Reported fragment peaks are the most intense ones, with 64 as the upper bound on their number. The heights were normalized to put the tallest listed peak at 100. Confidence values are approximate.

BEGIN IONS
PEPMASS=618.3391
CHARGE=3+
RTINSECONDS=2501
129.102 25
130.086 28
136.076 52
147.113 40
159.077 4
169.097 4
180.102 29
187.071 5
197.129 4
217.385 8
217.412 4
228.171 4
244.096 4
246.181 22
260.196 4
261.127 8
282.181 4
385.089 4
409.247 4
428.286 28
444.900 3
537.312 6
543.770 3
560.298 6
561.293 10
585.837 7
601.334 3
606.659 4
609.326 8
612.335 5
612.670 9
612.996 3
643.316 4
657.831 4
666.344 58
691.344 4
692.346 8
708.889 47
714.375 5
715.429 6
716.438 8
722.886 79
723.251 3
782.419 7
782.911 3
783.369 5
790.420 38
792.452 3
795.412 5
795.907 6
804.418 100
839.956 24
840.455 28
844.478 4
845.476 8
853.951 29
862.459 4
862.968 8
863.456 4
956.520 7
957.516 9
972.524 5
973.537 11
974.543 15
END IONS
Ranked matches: {"QDRITRYQGVNLYVK": "99%"}
Modified residues: none
Molecular formula: C82H133N25O24
Calculated monoisotopic mass: 1851.9955 Da
Error: -0.0 ppm
Share of listed intensity explained: 55%
Cleavages seen: 7 of 14
Species: Mus musculus
Residues whose order the peaks leave open: R3-V10
Labelled peaks: 147.113 = y1+; 246.181 = y2+; 409.247 = y3+; 537.312 = y13+++; 862.968 = y14++; 609.326 = b10++; 666.344 = b11++; 722.886 = b12++; 804.418 = b13++; 853.951 = b14++; 129.102 = y1-H2O+; 130.086 = y1-NH3+; 228.171 = y2-H2O+; 657.831 = b11-NH3++; 714.375 = b12-NH3++; 795.412 = b13-H2O++; 795.907 = b13-NH3++; 612.335 = parent-H2O+++; 136.076 = imm Y; 612.670 = parent-H2O+++ isotope

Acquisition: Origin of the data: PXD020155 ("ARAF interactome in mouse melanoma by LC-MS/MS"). The sample under study is from Mus musculus. Enzyme used for proteolysis: trypsin. Fragmentation was carried out by HCD, with Q Exactive HF-X as the instrument.